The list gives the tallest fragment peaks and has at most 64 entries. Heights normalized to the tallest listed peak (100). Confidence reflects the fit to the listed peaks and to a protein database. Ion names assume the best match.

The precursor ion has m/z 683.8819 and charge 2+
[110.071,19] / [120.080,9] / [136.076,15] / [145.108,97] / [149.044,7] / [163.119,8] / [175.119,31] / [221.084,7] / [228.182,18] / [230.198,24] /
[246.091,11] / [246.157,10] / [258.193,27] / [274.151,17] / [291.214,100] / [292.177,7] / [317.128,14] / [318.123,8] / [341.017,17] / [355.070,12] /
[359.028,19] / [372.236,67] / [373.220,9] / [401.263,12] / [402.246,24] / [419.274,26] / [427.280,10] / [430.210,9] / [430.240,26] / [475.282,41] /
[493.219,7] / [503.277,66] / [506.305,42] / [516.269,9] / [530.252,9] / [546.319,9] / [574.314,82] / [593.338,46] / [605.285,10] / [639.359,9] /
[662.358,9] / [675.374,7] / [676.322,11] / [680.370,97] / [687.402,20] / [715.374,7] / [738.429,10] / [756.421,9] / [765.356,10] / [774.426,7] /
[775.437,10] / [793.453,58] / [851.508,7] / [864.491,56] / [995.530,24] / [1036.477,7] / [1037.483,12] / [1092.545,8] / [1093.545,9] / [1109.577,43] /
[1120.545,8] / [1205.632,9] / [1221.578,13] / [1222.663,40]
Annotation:
y1 +K[+144.1021]: 291.214
y2 +Q: 419.274
y3 +S: 506.305
y4 +S: 593.338
y5 +S: 680.370
y6 +L: 793.453
y7 +A: 864.491
y8 +M: 995.530
y9 +N: 1109.577
b1 +[+144.1021]-L: 258.193
b2 +N: 372.236
b3 +M: 503.277
b4 +A: 574.314
b5 +L: 687.402
b6 +S: 774.426
y2-H2O: 401.263
y2-NH3: 402.246
y5-H2O: 662.358
y6-H2O: 775.437
y9-NH3: 1092.545
b6-H2O: 756.421
a1: 230.198
a3: 475.282
a4: 546.319
precursor-NH3^2+: 675.374
int. NM: 246.091
int. NMA: 317.128
int. NMAL: 430.210
tag ion: 145.108
y9-NH3 isotope: 1093.545
Candidate: [+144.1021]-LNMALSSSQK[+144.1021], firm
PTMs: an iTRAQ 4-plex tag on the N-terminus and an iTRAQ 4-plex tag on K10
Formula: C52[13C]6H103N15[15N]2O18S
Precursor mass error: -2.7 ppm
Matched intensity: 71%
Cleavages seen: 9 of 9
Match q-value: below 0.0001
Protein: Golgb1 protein (Golgb1, B2RWW2)
Protein positions: 2625-2634
Order not fixed by the main ion series: none

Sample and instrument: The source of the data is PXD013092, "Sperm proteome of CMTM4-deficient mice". The analysed material came from Mus musculus. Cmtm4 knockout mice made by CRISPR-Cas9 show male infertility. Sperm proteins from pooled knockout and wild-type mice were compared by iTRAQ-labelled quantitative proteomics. Recorded for this sample: material: sperm; itraq mix: Cmtm4 knockout and wild type. Digest: trypsin. The instrument in this experiment was Q Exactive.